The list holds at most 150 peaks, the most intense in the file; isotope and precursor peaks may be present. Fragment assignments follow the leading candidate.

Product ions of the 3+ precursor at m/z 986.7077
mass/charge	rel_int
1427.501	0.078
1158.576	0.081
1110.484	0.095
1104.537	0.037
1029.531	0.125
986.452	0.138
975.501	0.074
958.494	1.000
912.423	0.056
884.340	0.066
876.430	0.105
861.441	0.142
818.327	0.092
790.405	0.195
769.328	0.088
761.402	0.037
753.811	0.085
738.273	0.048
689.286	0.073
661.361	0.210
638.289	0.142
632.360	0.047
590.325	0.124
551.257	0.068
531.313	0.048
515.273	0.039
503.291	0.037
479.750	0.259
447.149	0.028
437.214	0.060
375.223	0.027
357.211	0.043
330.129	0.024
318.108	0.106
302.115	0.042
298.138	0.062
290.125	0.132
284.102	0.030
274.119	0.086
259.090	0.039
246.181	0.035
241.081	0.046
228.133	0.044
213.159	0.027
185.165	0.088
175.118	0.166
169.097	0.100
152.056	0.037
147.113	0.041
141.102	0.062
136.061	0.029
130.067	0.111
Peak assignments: 175.118 y1 +R, 503.291 y5, 590.325 y6 +S, 661.361 y7 +A, 790.405 y8 +E, 861.441 y9 +A, 958.494 y10 +P, 479.750 y10 2+, 1029.531 y11 +A, 515.273 y11 2+, 1158.576 y12 +E, 213.159 b2 +VI, 912.423 b8, 1110.484 b10-H3PO4, 185.165 a2, 141.102 internal-AP-CO, 169.097 internal-AP, 241.081 internal-EE-H2O, 259.090 internal-EE, 298.138 internal-EAP, 330.129 internal-EEA
Top candidate: VIGQDHDFS[Phospho]ES[Phospho]S[Phospho]EEEAPAEASSGALR
Est. probability: 85%
Modifications: phosphorylation on S9, phosphorylation on S11 and phosphorylation on S12
Molecular formula: C112H175N32O56P3
Theoretical neutral mass: 2957.1043 Da
Precursor mass error: -1.0 ppm
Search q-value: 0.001
Neutral mass: 2957.101 Da
Residues whose order the peaks leave open: V1-I2, G3-F8, S9-E14, S22-L25

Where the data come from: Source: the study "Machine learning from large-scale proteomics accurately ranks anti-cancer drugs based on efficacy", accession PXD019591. Species of origin: Homo sapiens. Enzymatic digestion was performed using trypsin. The measurements were made on Q Exactive Plus.